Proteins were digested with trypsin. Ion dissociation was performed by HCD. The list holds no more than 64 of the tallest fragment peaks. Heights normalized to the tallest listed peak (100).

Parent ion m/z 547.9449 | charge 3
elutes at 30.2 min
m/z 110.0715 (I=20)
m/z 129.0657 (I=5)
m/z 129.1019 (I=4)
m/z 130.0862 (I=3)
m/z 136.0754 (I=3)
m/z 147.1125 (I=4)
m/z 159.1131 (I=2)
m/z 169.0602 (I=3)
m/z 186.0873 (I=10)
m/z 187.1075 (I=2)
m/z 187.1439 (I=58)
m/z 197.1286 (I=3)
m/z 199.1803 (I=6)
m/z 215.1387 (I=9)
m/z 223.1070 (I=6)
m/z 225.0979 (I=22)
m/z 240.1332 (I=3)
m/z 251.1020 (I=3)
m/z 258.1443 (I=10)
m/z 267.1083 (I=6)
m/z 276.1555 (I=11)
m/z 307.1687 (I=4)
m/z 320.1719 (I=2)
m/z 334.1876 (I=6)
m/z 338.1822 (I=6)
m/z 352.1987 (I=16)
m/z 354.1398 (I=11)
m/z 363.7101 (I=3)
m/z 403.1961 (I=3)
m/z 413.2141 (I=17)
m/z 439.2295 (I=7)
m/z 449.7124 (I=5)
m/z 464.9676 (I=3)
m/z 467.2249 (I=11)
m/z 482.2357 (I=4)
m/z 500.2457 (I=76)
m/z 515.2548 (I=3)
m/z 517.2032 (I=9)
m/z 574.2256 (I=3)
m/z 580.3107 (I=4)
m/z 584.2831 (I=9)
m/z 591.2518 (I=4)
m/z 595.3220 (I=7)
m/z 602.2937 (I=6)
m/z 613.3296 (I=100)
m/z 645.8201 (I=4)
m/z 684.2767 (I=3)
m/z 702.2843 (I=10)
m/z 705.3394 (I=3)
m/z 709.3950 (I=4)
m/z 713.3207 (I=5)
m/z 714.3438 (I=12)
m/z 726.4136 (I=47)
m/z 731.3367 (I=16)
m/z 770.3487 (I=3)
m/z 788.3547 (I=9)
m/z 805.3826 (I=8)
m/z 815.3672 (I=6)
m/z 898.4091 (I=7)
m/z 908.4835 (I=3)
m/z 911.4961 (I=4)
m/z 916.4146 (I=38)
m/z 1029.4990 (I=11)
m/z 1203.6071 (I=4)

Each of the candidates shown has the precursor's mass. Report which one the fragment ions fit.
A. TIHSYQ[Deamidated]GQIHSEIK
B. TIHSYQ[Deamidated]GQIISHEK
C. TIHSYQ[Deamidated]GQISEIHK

Option B: TIHSYQ[Deamidated]GQIISHEK. Count of matched b and y ions: 18 for A, 21 for B and 18 for C.

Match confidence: high
Fragment matches: 110.0715 imm. H, 129.1019 y1-H2O, 130.0862 y1-NH3, 136.0754 imm. Y, 147.1125 y1, 186.0873 GQ internal, 187.1439 a2, 197.1286 b2-H2O, 215.1387 b2, 223.1070 SY-CO internal, 225.0979 HS internal, 251.1020 SY internal, 258.1443 y2-H2O, 267.1083 HE internal, 276.1555 y2, 307.1687 y5++, 320.1719 IHS-H2O internal, 334.1876 b3-H2O, 338.1822 IHS internal, 352.1987 b3, 354.1398 SHE internal, 363.7101 y6++, 413.2141 y3, 439.2295 b4, 467.2249 ISHE internal, 482.2357 y4-H2O, 500.2457 y4, 515.2548 b9++, 517.2032 HSYQ[Deamidated] internal, 584.2831 b5-H2O, 595.3220 y5-H2O, 602.2937 b5, 613.3296 y5, 645.8201 y11++, 705.3394 y12-H2O++, 713.3207 b6-H2O, 714.3438 y12++, 726.4136 y6, 731.3367 b6, 770.3487 b7-H2O, 788.3547 b7, 898.4091 b8-H2O, 911.4961 y8, 916.4146 b8, 1029.4990 b9, 1203.6071 y10